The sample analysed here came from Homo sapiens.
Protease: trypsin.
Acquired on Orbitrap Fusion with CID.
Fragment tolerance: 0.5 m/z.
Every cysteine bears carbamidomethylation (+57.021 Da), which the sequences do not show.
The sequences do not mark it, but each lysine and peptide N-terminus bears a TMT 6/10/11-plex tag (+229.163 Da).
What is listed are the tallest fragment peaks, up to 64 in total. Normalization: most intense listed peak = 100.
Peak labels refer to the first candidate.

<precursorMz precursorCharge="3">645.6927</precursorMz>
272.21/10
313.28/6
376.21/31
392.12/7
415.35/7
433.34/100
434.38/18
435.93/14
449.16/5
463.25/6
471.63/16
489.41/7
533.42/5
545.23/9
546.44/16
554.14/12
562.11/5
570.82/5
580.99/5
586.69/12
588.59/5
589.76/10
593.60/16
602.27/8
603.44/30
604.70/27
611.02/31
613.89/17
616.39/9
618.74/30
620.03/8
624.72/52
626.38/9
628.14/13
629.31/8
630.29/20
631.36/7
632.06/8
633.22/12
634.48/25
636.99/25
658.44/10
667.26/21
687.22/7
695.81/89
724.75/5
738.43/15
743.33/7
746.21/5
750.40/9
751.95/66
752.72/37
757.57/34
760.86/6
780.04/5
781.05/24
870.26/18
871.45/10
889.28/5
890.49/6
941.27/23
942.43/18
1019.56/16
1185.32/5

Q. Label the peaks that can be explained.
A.
y(1)	376.21
y(2)	433.34
y(3)	546.44
y(4)	603.44
y(5)	750.40
y(8)^2+	533.42
y(9)^2+	589.76
b(3)	545.23
b(5)	757.57
b(6)^2+	435.93
b(7)^2+	471.63
b(9)^2+	593.60
b(10)^2+	667.26
b(12)^2+	751.95
y(2)-18	415.35
y(9)-18^2+	580.99
b(4)-18	626.38
a(4)	616.39
y(11)^2+ or b(11)^2+	695.81
y(2) isotope	434.38

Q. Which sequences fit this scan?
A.
#1 NNSVILADEM[Oxidation]GLGK	high, 99%

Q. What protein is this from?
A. Chromodomain-helicase-DNA-binding protein 2 (CHD2, O14647), residues 502 to 515.

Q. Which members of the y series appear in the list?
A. y1, y2, y3, y4, y5, y8 and y9.